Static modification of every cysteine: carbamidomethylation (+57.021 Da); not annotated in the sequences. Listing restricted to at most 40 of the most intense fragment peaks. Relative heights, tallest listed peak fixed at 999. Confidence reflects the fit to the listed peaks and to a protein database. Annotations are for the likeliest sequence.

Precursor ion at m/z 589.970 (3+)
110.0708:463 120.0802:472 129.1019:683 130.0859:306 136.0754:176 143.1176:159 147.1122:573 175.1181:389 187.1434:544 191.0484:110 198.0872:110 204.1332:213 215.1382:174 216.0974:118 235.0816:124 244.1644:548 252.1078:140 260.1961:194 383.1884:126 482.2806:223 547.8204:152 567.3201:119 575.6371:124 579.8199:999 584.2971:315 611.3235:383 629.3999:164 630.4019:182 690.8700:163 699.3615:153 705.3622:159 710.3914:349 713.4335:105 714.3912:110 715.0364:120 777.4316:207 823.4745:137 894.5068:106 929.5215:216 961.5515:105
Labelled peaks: [(175.1181, "y1"), (482.2806, "y4"), (611.3235, "y5"), (710.3914, "y6"), (823.4745, "y7"), (894.5068, "y8"), (191.0484, "b1"), (584.2971, "p-17(3+)"), (110.0708, "immonium H")]
Proposed peptide: (carb)-M(ox)KEEVPTALVEAHVR [85%] or other [15%]
Mods: carbamylation on the N-terminus and oxidation on M1; Bonds covered: 7 of 14; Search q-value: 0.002; Protein: SWI/SNF complex subunit SMARCC2 (SMARCC2, Q8TAQ2); Position in protein: 703-717; Taxon: Homo sapiens; Observed mass: 1766.888 Da; Order not shown by the fragments: K2-T7, A12-V14

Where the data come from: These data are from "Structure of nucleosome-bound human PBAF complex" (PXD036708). Species of origin: Homo sapiens. Sample details: strain: Expi293F; material: purified recombinant PBAF complex bound to acetylated nucleosome; treatment: DSS cross-linking with ADP-BeF3. Protein cleavage by trypsin. Mass spectrometer Q Exactive, fragmentation HCD.